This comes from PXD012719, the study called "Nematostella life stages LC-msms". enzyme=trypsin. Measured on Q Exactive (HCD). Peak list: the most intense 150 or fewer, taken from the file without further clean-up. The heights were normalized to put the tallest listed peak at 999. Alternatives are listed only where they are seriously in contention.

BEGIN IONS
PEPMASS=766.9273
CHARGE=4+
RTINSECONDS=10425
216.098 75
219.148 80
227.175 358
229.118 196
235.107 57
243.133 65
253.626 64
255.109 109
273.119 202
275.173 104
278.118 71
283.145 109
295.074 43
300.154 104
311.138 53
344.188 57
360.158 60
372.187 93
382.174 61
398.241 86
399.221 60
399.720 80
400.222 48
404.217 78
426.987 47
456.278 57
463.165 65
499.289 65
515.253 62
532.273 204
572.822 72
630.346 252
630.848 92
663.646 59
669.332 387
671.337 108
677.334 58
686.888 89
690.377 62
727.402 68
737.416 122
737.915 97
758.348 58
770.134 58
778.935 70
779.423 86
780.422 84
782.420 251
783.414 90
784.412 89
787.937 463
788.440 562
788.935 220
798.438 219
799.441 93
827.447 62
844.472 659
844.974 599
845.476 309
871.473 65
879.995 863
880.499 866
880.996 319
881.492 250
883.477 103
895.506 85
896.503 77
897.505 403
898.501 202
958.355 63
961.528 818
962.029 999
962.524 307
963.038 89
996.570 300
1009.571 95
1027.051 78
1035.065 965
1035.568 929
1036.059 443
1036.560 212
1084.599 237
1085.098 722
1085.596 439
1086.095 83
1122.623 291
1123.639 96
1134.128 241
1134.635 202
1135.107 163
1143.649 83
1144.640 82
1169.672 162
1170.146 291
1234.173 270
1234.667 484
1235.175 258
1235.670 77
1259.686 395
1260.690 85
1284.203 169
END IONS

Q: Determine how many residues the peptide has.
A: It contains 28 residues.

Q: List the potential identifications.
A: LLGSQVEAVVFYAITTLHNLLLHQEGAK
Conf.: 99%

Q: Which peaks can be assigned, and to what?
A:
216.098 → internal SQ
227.175 → b2+
229.118 → internal VE
235.107 → internal YA
255.109 → internal GSQ-H2O
273.119 → internal GSQ
275.173 → y3+
283.145 → internal FY-CO
300.154 → internal VEA
311.138 → internal FY
372.187 → internal GSQV
382.174 → internal FYA
404.217 → y4+
499.289 → b5+
515.253 → y5-NH3+
532.273 → y5+
630.346 → y11++
630.848 → y11++ isotope
669.332 → y6+
686.888 → y12++
690.377 → y18+++
727.402 → b7+
737.416 → y13++
737.915 → y13++ isotope
778.935 → y14-H2O++
779.423 → y14-NH3++
782.420 → y7+
787.937 → y14++
788.440 → y14++ isotope
788.935 → y14++ 2nd isotope
798.438 → b8+
799.441 → b8+ isotope
844.472 → y15++
844.974 → y15++ isotope
845.476 → y15++ 2nd isotope
871.473 → y16-NH3++
879.995 → y16++
880.499 → y16++ isotope
880.996 → y16++ 2nd isotope
881.492 → y16++ 3rd isotope
895.506 → y8+
896.503 → y8+ isotope
897.505 → b9+
898.501 → b9+ isotope
961.528 → y17++
962.029 → y17++ isotope
962.524 → y17++ 2nd isotope
996.570 → b10+
1035.065 → y18++
1035.568 → y18++ isotope
1084.599 → y19++
1122.623 → y10+
1134.128 → y20++
1134.635 → y20++ isotope
1143.649 → b11+
1234.173 → y22++
1234.667 → y22++ isotope
1235.175 → y22++ 2nd isotope
1235.670 → y22++ 3rd isotope
1259.686 → y11+
1260.690 → y11+ isotope

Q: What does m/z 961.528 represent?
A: It is y17++ at m/z 961.528: the last 17 residues (YAITTLHNLLLHQEGAK), charge 2+.